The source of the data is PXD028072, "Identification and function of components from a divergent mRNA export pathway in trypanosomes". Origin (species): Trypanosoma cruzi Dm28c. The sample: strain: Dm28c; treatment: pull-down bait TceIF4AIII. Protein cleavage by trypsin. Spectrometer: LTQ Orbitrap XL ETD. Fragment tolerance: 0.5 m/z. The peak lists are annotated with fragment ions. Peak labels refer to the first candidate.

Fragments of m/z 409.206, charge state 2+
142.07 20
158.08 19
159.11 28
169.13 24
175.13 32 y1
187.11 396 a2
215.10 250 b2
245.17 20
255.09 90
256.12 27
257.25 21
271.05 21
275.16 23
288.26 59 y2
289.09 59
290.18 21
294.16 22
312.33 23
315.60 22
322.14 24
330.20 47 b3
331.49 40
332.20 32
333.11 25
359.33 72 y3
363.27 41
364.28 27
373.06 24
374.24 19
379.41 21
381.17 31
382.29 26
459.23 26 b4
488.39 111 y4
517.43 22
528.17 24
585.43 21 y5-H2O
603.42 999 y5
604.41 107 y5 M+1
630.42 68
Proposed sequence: DVDEALR (very strong, 99%)
Modifications: none
Calculated mass: 816.3977 Da
Matched intensity: 71%
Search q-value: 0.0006
Neutral mass: 816.397 Da